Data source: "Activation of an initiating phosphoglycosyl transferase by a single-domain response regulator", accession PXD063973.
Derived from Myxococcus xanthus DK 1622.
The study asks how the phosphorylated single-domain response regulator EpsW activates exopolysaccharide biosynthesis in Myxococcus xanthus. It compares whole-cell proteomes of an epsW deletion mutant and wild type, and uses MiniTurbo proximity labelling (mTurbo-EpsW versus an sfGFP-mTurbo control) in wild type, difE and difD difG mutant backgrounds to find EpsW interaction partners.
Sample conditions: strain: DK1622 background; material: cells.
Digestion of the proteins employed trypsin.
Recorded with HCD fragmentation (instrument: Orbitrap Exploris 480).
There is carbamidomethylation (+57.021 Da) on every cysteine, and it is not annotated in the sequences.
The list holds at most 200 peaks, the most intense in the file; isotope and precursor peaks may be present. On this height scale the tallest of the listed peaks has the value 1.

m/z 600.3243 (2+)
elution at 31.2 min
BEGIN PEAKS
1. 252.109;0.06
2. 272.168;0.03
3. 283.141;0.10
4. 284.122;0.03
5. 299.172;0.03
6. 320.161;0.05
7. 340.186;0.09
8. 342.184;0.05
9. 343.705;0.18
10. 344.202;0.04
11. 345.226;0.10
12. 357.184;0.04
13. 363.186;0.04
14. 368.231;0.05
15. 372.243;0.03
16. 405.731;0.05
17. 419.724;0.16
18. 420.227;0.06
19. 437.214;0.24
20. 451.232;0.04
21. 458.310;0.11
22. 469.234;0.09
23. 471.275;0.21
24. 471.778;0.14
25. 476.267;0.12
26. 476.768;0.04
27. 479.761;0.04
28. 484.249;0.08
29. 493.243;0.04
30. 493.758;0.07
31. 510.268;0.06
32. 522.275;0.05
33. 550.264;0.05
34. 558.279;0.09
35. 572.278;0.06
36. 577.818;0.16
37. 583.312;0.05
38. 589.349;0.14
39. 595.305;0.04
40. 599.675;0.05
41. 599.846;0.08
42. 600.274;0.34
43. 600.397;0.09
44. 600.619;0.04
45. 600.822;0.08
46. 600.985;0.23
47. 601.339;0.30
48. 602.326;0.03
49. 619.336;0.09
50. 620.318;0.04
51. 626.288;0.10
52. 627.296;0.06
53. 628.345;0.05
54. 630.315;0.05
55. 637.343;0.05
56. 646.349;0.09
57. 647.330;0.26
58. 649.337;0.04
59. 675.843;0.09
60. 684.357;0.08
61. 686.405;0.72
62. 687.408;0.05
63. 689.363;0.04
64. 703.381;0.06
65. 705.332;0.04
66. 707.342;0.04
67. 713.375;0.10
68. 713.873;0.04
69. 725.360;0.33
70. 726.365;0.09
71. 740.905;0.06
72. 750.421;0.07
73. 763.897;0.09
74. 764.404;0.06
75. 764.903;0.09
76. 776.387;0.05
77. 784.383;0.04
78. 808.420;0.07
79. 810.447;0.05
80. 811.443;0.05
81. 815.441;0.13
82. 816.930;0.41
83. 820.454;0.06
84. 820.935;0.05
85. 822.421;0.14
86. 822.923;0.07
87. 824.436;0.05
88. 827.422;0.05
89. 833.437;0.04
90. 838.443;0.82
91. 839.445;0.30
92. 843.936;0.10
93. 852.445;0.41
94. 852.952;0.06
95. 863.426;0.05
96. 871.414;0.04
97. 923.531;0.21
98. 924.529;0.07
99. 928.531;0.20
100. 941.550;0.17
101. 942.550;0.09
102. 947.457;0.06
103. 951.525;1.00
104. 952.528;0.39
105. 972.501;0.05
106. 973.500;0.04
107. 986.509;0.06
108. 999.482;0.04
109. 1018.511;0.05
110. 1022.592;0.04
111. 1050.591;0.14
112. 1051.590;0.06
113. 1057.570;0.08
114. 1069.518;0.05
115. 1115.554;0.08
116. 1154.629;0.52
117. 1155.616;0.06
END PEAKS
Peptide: EARPGDVLLVM
Match confidence: 0.90
Mods: none | Explained intensity: 32% | Cleavages seen: 6 of 10 | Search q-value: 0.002 | From protein: UDP-N-acetylmuramate:L-alanyl-gamma-D-glutamyl-meso-diaminopimelate ligase (mpl, Q1DB17) | Location: 440-450 | Species: Myxococcus xanthus | Termini: one end was not made by the enzyme | Residues the ladder does not order: E1-R3, P4-D6
What each peak is: 344.202 y_3-H2O+; 357.184 b_3+; 363.186 b_7++; 419.724 b_8++; 420.227 b_8++ isotope; 437.214 b_4-NH3+; 476.267 b_9++; 476.768 b_9++ isotope; 626.288 b_6+; 627.296 b_6+ isotope; 707.342 b_7-H2O+; 725.360 b_7+; 726.365 b_7+ isotope; 810.447 a_8+; 838.443 b_8+; 839.445 b_8+ isotope; 923.531 a_9+; 924.529 a_9+ isotope; 951.525 b_9+; 952.528 b_9+ isotope; 1022.592 a_10+; 1050.591 b_10+; 1051.590 b_10+ isotope